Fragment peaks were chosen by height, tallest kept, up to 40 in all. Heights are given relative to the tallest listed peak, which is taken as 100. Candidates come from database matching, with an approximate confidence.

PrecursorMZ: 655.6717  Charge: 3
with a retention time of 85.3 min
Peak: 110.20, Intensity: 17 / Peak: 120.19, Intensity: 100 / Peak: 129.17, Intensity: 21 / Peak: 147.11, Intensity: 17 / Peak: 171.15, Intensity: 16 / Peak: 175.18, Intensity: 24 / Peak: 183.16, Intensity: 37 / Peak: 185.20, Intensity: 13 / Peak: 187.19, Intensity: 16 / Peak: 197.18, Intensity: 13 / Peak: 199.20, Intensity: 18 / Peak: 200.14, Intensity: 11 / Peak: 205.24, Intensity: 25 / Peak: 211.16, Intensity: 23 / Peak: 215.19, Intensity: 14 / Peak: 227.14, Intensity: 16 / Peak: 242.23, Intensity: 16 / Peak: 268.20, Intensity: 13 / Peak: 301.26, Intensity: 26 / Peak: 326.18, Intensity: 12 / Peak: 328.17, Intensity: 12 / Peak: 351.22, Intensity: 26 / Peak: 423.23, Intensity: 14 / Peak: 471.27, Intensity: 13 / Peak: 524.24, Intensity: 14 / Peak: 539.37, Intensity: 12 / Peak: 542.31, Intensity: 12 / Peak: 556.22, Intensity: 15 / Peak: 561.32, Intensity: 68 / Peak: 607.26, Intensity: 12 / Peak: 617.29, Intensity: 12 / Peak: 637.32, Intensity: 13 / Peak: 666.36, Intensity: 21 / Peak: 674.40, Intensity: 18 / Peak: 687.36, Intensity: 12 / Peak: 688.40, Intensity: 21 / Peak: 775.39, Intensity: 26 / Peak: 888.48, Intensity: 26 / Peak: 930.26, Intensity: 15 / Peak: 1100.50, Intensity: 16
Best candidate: FGAMTHDLGM(ox)LTLPIGFK [uncertain]; FGAM(ox)THDLGMLTLPIGFK [outside chance]
Localization is not certain.
Neutral mass: 1963.993 Da
Ion assignments for the leading candidate:
110.20: imm. H
120.19: imm. F
129.17: y1-H2O
147.11: y1
351.22: y3
539.37: b10²⁺
561.32: y5
617.29: a6
637.32: b12-H2O²⁺
674.40: y6
775.39: y7
888.48: y8
930.26: b9

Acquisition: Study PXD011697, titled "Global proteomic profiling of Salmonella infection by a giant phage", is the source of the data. Taxon: Salmonella phage SPN3US. Recorded for this sample: material: cells; medium: M9CA medium with glucose. The digesting enzyme was trypsin. MS used: Orbitrap Fusion Lumos. Fragment masses are of low resolution, good to about 0.5 m/z.